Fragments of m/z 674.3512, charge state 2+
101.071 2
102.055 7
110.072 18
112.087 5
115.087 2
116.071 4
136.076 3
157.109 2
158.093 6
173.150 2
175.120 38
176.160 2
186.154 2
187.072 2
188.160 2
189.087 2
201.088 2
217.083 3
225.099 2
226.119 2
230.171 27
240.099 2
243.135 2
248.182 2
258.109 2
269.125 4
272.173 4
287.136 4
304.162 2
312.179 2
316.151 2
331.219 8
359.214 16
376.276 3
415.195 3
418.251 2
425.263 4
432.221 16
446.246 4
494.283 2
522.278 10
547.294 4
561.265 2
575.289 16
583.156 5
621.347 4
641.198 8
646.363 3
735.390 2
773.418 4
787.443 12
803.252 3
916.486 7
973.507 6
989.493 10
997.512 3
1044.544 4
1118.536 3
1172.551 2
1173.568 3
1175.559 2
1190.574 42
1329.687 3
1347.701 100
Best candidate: (tmt)-ESEVLEGAER (99%)
Mods: a TMT 6/10/11-plex tag on the N-terminus
Chemical formula: C53[13C]4H95N14[15N]O22
Precursor error: -0.2 ppm
Matched intensity: 65%
Bonds covered: 8 of 9
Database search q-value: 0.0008
Protein: Golgin subfamily B member 1 (GOLGB1, Q14789)
Species: Homo sapiens
Fragment matches: 102.055 [imm E], 112.087 [imm R-NH3], 157.109 [y1-H2O], 158.093 [y1-NH3], 175.120 [y1], 230.171 [cleaved tag], 240.099 [internal-EGA-H2O], 258.109 [internal-EGA], 287.136 [y2-NH3], 304.162 [y2], 316.151 [internal-SEV], 331.219 [a1], 359.214 [b1], 415.195 [y4-NH3], 418.251 [a2], 432.221 [y4], 446.246 [b2], 547.294 [a3], 561.265 [y5], 575.289 [b3], 773.418 [y7], 787.443 [b5], 916.486 [b6], 973.507 [b7], 989.493 [y9], 1044.544 [b8], 1347.701 [prec]

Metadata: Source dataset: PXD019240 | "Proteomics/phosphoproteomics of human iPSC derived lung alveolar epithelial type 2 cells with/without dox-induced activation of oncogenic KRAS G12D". The specimen is from Homo sapiens. The sample: strain: iPSC line with NKX2-1 GFP and SFTPC tdTomato reporters; material: iPSC-derived alveolar epithelial type 2 cells; genotype: doxycycline-inducible KRAS G12D in AAVS1; extract: whole proteome; tmt mix: doxycycline vs vehicle. Enzymatic digestion was performed using trypsin. The instrument was Q Exactive HF-X. Where isotope peaks gave a fragment's charge, it was converted to its singly charged m/z.